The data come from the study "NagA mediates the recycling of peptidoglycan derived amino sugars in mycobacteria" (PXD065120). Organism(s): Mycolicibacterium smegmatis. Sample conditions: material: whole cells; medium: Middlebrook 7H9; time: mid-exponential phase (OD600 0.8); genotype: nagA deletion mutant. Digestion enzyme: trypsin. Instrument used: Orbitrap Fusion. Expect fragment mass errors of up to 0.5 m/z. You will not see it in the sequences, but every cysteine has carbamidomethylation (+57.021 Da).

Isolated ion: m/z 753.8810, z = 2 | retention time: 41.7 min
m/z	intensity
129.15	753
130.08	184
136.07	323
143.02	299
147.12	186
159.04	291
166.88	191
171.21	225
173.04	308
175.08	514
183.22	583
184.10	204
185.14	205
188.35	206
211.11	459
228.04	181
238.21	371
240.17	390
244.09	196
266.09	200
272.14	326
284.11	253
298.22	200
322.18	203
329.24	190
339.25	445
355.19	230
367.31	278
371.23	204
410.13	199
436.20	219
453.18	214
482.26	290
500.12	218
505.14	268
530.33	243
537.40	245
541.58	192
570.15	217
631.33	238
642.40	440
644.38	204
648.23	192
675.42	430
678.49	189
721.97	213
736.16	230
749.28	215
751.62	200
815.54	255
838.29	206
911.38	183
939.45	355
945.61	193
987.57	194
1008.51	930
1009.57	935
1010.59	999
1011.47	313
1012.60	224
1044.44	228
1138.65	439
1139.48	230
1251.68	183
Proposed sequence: ASPLQATYGQTVDR - high, 99%
Modified residues: none
Molecular formula: C64H103N19O23
Calculated monoisotopic mass: 1505.7474 Da
Intensity explained: 29%
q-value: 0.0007
Order not fixed by the main ion series: A1-S2, G9-D13
Assignments: 175.08 (y1) | 675.42 (y6) | 838.29 (y7) | 939.45 (y8) | 1010.59 (y9) | 1138.65 (y10) | 570.15 (y10++) | 1251.68 (y11) | 159.04 (b2) | 371.23 (y3-H2O) | 238.21 (b3-H2O) | 815.54 (b8-NH3) | 228.04 (a3) | 136.07 (imm Y) | 1011.47 (y9 iso1) | 1139.48 (y10 iso1)